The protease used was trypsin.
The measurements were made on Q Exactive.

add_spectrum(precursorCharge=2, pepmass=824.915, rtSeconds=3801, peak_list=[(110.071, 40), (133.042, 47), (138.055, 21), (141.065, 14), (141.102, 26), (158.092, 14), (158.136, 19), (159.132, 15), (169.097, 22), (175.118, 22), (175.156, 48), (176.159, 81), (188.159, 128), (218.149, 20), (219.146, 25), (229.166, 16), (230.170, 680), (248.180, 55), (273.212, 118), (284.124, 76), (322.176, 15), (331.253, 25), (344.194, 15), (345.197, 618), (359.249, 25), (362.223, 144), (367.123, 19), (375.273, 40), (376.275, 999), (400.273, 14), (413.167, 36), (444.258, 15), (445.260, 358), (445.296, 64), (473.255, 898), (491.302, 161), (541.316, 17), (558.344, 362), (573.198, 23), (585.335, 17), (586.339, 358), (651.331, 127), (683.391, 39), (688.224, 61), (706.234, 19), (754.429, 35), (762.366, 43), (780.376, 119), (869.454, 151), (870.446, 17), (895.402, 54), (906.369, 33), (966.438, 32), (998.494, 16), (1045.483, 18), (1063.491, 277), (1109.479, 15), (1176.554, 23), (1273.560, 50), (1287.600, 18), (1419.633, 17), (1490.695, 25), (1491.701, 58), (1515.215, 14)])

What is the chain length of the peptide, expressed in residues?
Residues: 10.

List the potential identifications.
[TMT6plex]-DQLPADEC[Carbamidomethyl]N[Deamidated]K[TMT6plex] - almost certain

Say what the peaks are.
376.275 y1, 473.255 b2, 230.170 cleaved tag, 345.197 b1, 558.344 a3, 586.339 b3, 445.260 a2, 1063.491 y7, 491.302 y2, 869.454 b6, 651.331 y3, 780.376 y4, 284.124 int(PAD), 688.224 int(PADEC[Carbamidomethyl]N[Deamidated]), 895.402 y5, 1273.560 b9, 133.042 immonium C(cam), 762.366 y4-H2O, 683.391 b4, 413.167 int(PADE), 754.429 b5, 966.438 y6, 141.102 int(PA-CO), 359.249 y1-NH3, 573.198 int(PADEC[Carbamidomethyl]), 169.097 int(PA), 1287.600 y9-NH3, 1045.483 y7-H2O, 998.494 b7

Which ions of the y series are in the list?
y1, y2, y3, y4, y5, y6 and y7.